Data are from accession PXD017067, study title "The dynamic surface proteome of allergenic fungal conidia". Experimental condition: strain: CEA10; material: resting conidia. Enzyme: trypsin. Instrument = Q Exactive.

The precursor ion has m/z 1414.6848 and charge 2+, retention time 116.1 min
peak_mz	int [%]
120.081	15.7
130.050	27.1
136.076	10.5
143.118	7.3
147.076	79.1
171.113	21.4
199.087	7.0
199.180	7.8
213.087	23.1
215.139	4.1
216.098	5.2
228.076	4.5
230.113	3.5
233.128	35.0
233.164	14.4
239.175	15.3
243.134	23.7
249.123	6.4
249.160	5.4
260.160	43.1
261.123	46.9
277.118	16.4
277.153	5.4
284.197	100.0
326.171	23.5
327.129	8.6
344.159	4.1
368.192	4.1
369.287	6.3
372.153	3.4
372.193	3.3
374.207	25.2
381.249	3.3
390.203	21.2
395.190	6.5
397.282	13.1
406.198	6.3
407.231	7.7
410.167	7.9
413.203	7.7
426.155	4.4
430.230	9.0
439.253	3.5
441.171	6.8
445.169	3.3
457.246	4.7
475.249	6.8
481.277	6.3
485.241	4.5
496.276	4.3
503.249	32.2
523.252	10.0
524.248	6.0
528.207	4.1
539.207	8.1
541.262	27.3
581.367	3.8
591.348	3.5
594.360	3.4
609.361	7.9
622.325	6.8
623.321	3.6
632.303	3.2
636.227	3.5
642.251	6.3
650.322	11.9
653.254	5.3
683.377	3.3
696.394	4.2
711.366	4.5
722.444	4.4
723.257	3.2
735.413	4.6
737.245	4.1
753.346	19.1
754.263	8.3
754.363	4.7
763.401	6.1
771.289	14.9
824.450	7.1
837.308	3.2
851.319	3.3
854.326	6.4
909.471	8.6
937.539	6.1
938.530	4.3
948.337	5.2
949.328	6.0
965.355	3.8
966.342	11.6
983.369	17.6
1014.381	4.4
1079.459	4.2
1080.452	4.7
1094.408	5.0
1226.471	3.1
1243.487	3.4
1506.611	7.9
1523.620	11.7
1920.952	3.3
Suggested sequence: GLLIPDLSQPDPNDNSNEPYLEFLQ [0.90]
Modifications: none; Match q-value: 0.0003; From protein: Tripeptidyl-peptidase sed2 (sed2, Q70J59); Position in protein: 314-338; Termini: one end was not made by the enzyme
Marked peaks: 147.076 y1, 260.160 y2, 407.231 y3, 909.471 y7, 171.113 b2, 284.197 b3, 397.282 b4, 609.361 b6, 722.444 b7, 937.539 b9, 130.050 y1-NH3, 243.134 y2-NH3, 390.203 y3-NH3, 591.348 b6-H2O, 143.118 a2, 369.287 a4, 581.367 a6, 326.171 internal IPD, 327.129 internal DPN, 374.207 internal PYL, 406.198 internal YLE, 413.203 internal PDLS, 439.253 internal LIPD, 441.171 internal PNDN, 445.169 internal NSNE, 503.249 internal EPYL, 528.207 internal PNDNS, 539.207 internal PDPND, 541.262 internal PDLSQ, 642.251 internal PNDNSN, 650.322 internal PYLEF, 653.254 internal PDPNDN, 763.401 internal PYLEFL, 120.081 imm F, 136.076 imm Y